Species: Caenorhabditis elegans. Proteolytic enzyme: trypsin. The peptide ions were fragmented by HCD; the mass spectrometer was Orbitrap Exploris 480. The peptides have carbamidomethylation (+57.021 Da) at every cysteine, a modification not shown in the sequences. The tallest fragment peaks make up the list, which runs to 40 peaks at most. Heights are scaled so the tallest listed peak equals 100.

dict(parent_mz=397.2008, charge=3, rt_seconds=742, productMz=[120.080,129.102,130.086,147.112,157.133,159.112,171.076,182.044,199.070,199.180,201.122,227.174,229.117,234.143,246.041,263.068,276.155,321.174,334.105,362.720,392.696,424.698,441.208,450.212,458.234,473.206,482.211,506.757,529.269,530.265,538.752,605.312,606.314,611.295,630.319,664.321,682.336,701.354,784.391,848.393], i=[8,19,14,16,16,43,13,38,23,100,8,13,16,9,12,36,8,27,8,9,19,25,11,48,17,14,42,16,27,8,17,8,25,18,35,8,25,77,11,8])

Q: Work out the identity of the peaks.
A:
129.10  y(1)-H2O
130.09  y(1)-NH3
147.11  y(1)
199.18  a(2)
201.12  int LD-CO
227.17  b(2)
229.12  int LD
234.14  y(2)
263.07  int DM[Oxidation]
321.17  y(3)
334.11  int DM[Oxidation]A
392.70  y(8)-CH4SO^2+
424.70  y(8)^2+
441.21  y(4)-NH3
450.21  y(9)-CH4SO^2+
458.23  y(4)
473.21  y(9)-H2O^2+
482.21  y(9)^2+
506.76  y(10)-CH4SO^2+
529.27  y(5)
538.75  y(10)^2+
630.32  y(6)
701.35  y(7)
784.39  y(8)-CH4SO
848.39  y(8)

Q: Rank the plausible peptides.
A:
1. LLDM[Oxidation]ATAHSSK | 0.99

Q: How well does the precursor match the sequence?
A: Compared with the calculated m/z (397.2009), the error amounts to -0.3 ppm.